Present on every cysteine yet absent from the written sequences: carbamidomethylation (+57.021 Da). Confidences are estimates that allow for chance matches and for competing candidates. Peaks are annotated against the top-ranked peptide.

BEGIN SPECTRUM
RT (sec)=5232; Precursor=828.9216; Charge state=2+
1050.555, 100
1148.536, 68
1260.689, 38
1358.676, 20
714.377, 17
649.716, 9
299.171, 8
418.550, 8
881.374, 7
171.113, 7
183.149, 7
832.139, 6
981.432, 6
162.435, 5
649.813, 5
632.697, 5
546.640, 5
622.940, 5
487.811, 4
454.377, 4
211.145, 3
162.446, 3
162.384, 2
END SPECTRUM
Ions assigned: 1050.555 is y11-H3PO4; 1148.536 is y11; 1260.689 is y13-H3PO4; 1358.676 is y13; 714.377 is y7; 299.171 is b3; 881.374 is y8; 171.113 is b2; 183.149 is internal-PL-CO; 211.145 is internal-PL
Possible peptides: {"VAQPLPAVS[Phospho]PGGLQDK": "fairly high, 90%"}
Mods: phosphorylation on S9
Molecular formula: C70H118N19O25P
Precursor mass error: +0.2 ppm
Order not fixed by the main ion series: V1-A2, P4-L5, P6-V8, P10-K16

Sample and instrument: Organism(s): Carassius carassius. The sample: material: brain; extract: phosphopeptides (TiO2 enrichment). Digested with trypsin. These spectra were measured on Q Exactive.